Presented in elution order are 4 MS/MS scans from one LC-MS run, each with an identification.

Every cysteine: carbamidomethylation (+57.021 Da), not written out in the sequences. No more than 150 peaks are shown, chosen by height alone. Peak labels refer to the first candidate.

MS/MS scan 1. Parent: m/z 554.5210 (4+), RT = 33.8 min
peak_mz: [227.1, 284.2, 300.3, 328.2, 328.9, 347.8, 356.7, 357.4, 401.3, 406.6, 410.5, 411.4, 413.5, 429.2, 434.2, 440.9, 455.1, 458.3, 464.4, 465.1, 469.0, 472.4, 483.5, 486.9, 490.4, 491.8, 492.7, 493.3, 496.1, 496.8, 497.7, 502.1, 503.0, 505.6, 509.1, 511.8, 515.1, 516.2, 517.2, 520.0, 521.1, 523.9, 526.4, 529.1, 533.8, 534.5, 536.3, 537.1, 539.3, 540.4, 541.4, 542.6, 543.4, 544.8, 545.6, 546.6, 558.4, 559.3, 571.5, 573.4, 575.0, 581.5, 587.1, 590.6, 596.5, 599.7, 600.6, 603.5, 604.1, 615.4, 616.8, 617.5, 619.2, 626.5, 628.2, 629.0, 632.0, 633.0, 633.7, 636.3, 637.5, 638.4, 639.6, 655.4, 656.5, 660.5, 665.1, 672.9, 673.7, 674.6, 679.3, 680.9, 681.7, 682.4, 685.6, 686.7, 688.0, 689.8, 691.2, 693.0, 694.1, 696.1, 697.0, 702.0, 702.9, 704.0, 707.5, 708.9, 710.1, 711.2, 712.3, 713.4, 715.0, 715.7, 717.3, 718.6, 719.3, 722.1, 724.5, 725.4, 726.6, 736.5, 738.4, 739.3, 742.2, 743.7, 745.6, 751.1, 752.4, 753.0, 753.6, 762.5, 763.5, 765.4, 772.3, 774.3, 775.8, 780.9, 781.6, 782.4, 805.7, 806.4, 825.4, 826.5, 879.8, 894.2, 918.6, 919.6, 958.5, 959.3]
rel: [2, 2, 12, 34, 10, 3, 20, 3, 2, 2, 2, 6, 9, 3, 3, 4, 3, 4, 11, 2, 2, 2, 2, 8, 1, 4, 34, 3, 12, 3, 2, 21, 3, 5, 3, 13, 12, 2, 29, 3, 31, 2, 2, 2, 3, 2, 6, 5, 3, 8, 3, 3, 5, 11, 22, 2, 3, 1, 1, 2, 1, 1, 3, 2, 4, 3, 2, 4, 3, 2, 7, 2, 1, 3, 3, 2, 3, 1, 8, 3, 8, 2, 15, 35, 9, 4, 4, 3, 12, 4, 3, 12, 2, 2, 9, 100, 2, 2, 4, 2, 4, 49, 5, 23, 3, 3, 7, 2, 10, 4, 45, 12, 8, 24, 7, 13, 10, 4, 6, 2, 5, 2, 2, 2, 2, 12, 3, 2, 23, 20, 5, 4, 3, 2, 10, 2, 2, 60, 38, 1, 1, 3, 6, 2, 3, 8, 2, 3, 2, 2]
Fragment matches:
- y2, 300.3
- y3, 429.2
- y4, 558.4
- y5, 655.4
- y5 2+, 328.2
- y6, 712.3
- y6 2+, 356.7
- y7, 825.4
- y7 2+, 413.5
- y19 3+, 715.7
- b13 2+, 696.1
- b13 3+, 464.4
- b14 2+, 752.4
- b14 3+, 502.1
- b15 2+, 780.9
- b15 3+, 521.1
- b18 3+, 639.6
- y17 3+ or y5-H2O, 637.5
- y18 3+ or b13-H2O 2+, 686.7
- y5 isotope, 656.5
- y6 isotope, 713.4
- y7 isotope, 826.5
Best match: ASFNHFDK[Label:13C(6)]DHGGALGPEEFK[Label:13C(6)]
Confidence: 99%

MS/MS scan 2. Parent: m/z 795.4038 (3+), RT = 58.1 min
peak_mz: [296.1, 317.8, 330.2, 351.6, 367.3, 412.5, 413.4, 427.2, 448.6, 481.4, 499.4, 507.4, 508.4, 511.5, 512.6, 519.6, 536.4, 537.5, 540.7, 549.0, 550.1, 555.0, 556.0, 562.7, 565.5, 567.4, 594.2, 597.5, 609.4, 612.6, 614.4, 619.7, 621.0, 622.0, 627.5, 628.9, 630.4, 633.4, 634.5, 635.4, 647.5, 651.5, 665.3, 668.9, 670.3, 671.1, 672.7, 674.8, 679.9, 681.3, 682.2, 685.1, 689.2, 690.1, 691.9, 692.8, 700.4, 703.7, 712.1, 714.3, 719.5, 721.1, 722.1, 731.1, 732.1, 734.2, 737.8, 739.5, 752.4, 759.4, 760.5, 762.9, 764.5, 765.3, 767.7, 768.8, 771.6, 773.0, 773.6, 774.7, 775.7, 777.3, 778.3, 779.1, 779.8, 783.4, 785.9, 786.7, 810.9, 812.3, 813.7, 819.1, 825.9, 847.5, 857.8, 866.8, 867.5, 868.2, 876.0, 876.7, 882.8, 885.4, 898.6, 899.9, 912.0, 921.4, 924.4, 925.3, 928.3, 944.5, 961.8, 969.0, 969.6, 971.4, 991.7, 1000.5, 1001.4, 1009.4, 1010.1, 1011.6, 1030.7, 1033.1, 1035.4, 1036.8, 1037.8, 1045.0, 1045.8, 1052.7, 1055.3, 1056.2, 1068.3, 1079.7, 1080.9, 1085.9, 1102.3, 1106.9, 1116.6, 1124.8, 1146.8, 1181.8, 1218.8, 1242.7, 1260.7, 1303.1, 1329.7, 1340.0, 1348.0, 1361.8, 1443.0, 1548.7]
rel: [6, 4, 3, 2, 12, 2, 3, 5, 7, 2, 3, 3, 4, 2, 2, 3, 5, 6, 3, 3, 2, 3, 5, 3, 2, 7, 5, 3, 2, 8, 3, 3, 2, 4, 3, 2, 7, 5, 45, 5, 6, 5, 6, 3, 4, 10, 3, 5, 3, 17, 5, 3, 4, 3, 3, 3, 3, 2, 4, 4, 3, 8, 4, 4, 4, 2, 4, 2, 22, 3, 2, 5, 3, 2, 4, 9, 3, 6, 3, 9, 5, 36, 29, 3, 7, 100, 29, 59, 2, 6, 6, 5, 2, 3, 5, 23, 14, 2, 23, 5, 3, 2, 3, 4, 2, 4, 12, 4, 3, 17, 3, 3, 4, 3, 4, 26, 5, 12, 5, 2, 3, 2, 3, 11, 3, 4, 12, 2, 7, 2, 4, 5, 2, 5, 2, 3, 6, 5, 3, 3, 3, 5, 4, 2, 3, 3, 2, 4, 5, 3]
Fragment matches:
- y3, 367.3
- y6, 634.5
- y8, 944.5
- y12, 1260.7
- b10, 1124.8
- b11, 1181.8
- b14 2+, 721.1
- b16 2+, 876.0
- b19 2+, 1009.4
- b19-H2O 2+, 1000.5
- b15-H2O 2+ or b15-NH3 2+, 785.9
- b17 2+ or b8, 924.4
- y6 isotope, 635.4
Best match: K[Label:13C(6)]DLYANNVLSGGTTM[Oxidation]YPGIADR[Label:13C(6)]
Confidence: 95%

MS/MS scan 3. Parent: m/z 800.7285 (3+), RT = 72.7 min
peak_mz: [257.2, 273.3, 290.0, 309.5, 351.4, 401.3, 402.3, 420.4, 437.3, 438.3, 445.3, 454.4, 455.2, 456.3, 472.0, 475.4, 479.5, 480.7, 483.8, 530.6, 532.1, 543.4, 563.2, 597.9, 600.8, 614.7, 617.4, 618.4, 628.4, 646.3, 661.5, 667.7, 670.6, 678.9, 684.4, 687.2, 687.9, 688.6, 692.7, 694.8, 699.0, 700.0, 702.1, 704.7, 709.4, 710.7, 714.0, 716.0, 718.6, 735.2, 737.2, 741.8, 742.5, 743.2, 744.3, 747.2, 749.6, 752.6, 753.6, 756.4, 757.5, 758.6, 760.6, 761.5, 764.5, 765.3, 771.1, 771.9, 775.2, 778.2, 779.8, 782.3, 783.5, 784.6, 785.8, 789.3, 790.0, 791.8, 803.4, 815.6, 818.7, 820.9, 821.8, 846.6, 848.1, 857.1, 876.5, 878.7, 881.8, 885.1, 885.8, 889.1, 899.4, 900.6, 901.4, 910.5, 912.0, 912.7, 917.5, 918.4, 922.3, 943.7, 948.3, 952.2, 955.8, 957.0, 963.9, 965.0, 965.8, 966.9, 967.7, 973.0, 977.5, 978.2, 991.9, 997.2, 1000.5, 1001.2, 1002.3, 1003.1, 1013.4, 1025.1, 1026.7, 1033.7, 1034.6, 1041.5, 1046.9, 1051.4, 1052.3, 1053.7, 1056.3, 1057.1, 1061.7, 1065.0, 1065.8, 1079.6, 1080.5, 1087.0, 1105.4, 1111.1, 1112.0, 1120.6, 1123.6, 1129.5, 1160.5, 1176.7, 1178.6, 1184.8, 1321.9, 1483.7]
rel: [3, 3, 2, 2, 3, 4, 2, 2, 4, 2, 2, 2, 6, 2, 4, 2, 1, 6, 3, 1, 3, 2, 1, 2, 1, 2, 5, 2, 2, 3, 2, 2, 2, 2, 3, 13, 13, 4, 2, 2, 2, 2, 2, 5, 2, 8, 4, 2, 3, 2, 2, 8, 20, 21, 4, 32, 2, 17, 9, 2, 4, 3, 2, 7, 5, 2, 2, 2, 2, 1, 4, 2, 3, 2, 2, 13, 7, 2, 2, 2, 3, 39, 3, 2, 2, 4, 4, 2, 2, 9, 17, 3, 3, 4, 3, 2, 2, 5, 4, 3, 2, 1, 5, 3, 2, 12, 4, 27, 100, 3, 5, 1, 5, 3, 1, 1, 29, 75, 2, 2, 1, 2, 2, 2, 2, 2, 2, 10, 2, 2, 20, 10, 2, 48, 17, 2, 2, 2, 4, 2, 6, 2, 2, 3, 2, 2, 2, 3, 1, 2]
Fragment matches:
- y3, 351.4
- y5, 617.4
- y7, 803.4
- y12 2+, 714.0
- y13 2+, 742.5
- y15 2+, 820.9
- y16 2+, 885.1
- y17 2+, 965.0
- y18 2+, 1000.5
- y19 2+, 1065.0
- b4, 401.3
- b9, 917.5
- b5-NH3, 455.2
- b7-H2O, 743.2
- b9-H2O, 899.4
- b5-NH3 isotope, 456.3
- y5 isotope, 618.4
- b9 isotope, 918.4
Best match: SGQQACEGVGSFLLYSVHEGIR[Label:13C(6)]
Confidence: 99%

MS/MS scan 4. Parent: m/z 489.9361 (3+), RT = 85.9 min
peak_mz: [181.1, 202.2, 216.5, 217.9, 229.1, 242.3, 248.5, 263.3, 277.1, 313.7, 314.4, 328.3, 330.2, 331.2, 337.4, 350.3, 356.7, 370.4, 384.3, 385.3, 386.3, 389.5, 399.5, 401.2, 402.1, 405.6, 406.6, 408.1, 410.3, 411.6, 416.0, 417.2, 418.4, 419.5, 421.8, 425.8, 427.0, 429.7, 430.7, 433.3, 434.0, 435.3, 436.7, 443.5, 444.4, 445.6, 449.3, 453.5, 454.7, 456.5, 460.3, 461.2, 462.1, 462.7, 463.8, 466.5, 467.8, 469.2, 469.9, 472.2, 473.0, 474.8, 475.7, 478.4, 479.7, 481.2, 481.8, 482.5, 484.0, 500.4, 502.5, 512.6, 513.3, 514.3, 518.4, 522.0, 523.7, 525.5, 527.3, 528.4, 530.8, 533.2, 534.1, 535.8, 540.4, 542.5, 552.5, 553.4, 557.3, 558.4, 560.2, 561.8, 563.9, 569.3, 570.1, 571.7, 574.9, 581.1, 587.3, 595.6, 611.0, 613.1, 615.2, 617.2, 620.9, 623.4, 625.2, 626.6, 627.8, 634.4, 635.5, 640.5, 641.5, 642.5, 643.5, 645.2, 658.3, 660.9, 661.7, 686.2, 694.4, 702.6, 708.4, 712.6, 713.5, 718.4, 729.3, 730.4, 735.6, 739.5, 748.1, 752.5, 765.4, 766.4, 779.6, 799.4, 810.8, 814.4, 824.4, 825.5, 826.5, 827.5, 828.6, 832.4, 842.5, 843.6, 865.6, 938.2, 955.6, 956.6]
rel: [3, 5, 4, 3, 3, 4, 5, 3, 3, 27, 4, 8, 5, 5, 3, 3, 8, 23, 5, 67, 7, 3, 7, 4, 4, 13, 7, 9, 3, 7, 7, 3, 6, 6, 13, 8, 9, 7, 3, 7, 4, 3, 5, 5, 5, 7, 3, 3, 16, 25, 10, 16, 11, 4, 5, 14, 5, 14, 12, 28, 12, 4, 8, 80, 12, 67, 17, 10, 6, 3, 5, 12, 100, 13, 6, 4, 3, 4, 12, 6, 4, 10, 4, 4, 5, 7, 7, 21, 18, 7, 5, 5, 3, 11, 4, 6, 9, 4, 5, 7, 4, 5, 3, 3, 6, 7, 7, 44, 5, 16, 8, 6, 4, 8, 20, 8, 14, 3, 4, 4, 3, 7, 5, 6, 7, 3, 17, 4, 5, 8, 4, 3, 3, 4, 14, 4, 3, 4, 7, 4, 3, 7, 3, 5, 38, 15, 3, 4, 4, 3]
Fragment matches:
- y3, 385.3
- y4, 513.3
- y5, 626.6
- y5 2+, 313.7
- y6, 739.5
- y6 2+, 370.4
- y8 2+, 456.5
- y10 2+, 569.3
- y11 2+, 634.4
- b2, 202.2
- b3, 331.2
- b5, 557.3
- b6, 658.3
- b7, 729.3
- b8, 842.5
- b8 2+, 421.8
- b9, 955.6
- b9 2+, 478.4
- y3 isotope, 386.3
- y4 isotope, 514.3
- b5 isotope, 558.4
- b7 isotope, 730.4
- b8 isotope, 843.6
Best match: SNEILTAIIQGM[Oxidation]R[Label:13C(6)]
Confidence: 99%

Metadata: Biological source: Mus musculus. Conditions of this sample: strain: TtT/GF; material: cultured cells; silac mix: vehicle (light) and TGFβ (heavy); fraction: fraction 9. Cleaved with trypsin. Instrument: LTQ Orbitrap. Fragment m/z values are accurate only to about 0.5.